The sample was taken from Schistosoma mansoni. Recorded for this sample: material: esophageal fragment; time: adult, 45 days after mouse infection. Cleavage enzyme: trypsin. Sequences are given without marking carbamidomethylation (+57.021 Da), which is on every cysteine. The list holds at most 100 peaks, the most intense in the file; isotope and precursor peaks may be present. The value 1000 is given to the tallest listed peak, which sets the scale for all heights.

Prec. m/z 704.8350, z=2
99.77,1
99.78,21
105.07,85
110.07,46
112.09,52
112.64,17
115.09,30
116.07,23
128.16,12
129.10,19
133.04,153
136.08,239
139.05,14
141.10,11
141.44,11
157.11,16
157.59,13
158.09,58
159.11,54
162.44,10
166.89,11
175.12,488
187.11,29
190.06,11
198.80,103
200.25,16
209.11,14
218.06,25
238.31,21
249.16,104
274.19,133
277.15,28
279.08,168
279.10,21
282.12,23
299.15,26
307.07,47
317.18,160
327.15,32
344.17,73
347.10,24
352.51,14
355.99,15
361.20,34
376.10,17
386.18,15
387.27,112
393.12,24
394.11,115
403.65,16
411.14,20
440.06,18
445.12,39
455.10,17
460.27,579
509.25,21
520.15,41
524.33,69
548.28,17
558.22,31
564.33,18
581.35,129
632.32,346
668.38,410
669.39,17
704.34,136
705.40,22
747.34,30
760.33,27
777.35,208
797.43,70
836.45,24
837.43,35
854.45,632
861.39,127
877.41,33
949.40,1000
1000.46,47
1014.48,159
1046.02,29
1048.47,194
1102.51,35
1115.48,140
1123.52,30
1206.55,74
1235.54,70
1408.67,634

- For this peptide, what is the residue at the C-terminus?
  R (arginine).

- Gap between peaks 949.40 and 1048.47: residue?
  Spacing 99.07 -> valine (V), residue mass 99.07.

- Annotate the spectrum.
  b8 949.40; precursor 1408.67; y3 460.27; y1 175.12; y5 632.32; Imm-Y 136.08; b6 777.35; b9 1048.47; y9-NH3 1115.48; y7 861.39; a2 249.16; y2-NH3 344.17; y1-NH3 158.09; Imm-R-NH3 112.09; y8-NH3 1000.46; y2 361.20; y6 747.34; b2 277.15; b6-NH3 760.33; y8^2+ 509.25; internal YD 279.10; b4 548.28; y1-H2O 157.11; internal DRN 386.18

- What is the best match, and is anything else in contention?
  LYDRNDGDVWR (secure)

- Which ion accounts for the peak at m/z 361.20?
  m/z 361.20 is y2: the last 2 residues (WR), charge 1+.